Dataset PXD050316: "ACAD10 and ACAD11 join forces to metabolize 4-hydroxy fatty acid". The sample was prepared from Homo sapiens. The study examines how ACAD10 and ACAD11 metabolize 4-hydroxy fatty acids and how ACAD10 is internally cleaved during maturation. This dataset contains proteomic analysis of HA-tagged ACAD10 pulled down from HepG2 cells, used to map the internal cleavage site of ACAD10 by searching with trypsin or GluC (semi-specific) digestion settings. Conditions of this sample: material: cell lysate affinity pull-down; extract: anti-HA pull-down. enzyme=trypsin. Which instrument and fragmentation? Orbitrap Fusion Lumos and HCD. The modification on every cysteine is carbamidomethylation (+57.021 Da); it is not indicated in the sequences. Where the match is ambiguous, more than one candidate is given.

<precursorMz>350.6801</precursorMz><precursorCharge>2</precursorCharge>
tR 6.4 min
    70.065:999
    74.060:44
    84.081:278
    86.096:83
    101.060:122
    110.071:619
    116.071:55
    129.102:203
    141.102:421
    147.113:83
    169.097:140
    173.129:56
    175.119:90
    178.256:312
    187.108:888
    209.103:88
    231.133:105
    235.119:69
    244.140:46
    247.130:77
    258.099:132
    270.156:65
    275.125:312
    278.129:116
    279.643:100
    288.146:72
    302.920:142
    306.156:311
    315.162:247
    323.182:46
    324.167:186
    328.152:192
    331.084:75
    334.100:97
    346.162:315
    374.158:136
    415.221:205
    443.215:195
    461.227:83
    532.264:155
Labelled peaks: y2 at 187.108, y3 at 324.167, y4 at 461.227, y5 at 532.264, y6++ at 315.162, b2 at 169.097, b6++ at 306.156, y4-H2O at 443.215, a2 at 141.102, internal AH at 209.103, internal HP at 235.119, internal HH-CO at 247.130, internal HH at 275.125, internal AHH at 346.162, immonium P at 70.065, immonium H at 110.071
First choice: APAHHPA
ID confidence: almost certain, 99%
Theoretical neutral mass: 699.3453 Da
Precursor error: +0.6 ppm
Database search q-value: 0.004
Organism: Homo sapiens
Observed mass: 699.346 Da
Termini: one end was not made by the enzyme